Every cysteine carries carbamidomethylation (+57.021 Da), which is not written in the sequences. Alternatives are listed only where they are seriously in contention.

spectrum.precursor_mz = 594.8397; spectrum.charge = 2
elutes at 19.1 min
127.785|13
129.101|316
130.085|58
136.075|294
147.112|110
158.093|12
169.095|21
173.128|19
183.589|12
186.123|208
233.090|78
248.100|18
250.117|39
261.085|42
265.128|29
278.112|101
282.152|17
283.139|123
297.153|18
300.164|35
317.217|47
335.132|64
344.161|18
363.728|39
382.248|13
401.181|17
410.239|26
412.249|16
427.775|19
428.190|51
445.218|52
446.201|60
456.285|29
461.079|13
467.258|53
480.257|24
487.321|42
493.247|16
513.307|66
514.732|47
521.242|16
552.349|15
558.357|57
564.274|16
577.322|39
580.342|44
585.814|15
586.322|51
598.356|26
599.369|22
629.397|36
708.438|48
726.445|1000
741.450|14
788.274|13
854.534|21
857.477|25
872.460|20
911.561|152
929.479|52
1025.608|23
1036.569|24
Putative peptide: YNGKPAAGLGIK (0.99)
Mods: none
Calculated monoisotopic mass: 1187.6663 Da
Matched intensity: 79%
Bonds covered: 10 of 11
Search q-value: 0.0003
Neutral mass: 1187.665 Da
Fragment ions: 129.101 y1-H2O+ | 130.085 y1-NH3+ | 136.075 imm. Y | 147.112 y1+ | 169.095 PA internal | 186.123 GK internal | 250.117 a2+ | 261.085 b2-NH3+ | 278.112 b2+ | 297.153 PAAG internal | 300.164 NGK internal | 317.217 y3+ | 335.132 b3+ | 363.728 y8++ | 410.239 PAAGL internal | 427.775 y9++ | 445.218 b4-H2O+ | 446.201 b4-NH3+ | 456.285 y10++ | 467.258 PAAGLG internal | 487.321 y5+ | 513.307 y11++ | 558.357 y6+ | 586.322 prec-NH3++ | 629.397 y7+ | 726.445 y8+ | 854.534 y9+ | 872.460 b9+ | 911.561 y10+ | 929.479 b10+ | 1025.608 y11+

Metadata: Proteins were digested with trypsin. Acquisition: HCD on Orbitrap Exploris 480.